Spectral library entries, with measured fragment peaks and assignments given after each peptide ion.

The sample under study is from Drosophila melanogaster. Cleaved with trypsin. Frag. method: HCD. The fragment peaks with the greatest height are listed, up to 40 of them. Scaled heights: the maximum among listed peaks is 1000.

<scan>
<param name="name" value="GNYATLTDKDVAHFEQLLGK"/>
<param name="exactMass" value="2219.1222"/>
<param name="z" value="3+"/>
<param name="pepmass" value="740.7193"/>
<mzs>104.054 110.072 120.081 127.051 129.103 130.087 133.061 136.076 143.119 147.113 155.046 171.114 172.072 175.119 185.166 187.145 204.135 209.970 209.982 211.145 215.140 244.109 244.166 283.145 290.115 303.393 317.219 335.136 384.226 497.310 687.406 801.424 834.478 907.987 944.008 971.530 1017.588 1042.568 1235.570 1256.664</mzs>
<intensities>107 206 301 129 295 112 99 1000 122 143 122 137 439 97 89 99 306 561 121 121 96 165 115 81 146 146 111 354 87 146 112 103 179 122 82 96 86 105 81 113</intensities>
<annotation>"" "imm H" "imm F" "" "y_1-H2O" "y_1-NH3" "" "imm Y" "int. VA-CO" "y_1" "b_2-NH3" "int. VA" "b_2" "" "" "int. TL-CO" "y_2" "" "" "" "int. TL" "" "" "" "" "" "y_3" "b_3" "" "" "y_6" "" "y_7" "y_16++" "" "y_8" "" "y_9" "" "y_11"</annotation>
</scan>
Estimated confidence: 0.99

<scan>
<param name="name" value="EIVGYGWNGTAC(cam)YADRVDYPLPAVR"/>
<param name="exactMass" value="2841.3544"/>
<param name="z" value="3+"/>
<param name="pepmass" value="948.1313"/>
<mzs>129.103 136.076 159.092 175.120 193.098 197.129 209.619 209.631 215.140 225.125 243.135 324.193 361.177 381.215 399.226 442.280 534.295 593.343 652.417 815.482 848.426 883.442 929.994 933.969 962.477 987.554 1010.988 1019.499 1102.597 1112.539 1113.040 1132.543 1141.050 1185.679 1222.581 1251.093 1251.594 1300.628 1301.128 1466.617</mzs>
<intensities>116 409 156 176 92 144 125 234 1000 138 722 243 85 267 165 95 90 189 178 903 89 164 160 117 464 92 85 516 94 259 398 92 950 110 200 486 923 207 375 128</intensities>
<annotation>"" "imm Y" "imm W" "y_1" "" "" "" "" "a_2" "b_2-H2O" "b_2" "b_3-H2O" "" "b_4-H2O" "b_4" "y_4" "" "y_10++" "y_6" "y_7" "" "y_15++" "" "y_16++" "y_17++" "" "y_18-NH3++" "y_18++" "" "y_19++" "y_19++ M+1" "y_20-NH3++" "y_20++" "y_10" "y_21++" "y_22++" "y_22++ M+1" "y_23++" "y_23++ M+1" ""</annotation>
</scan>
Estimated confidence: 0.99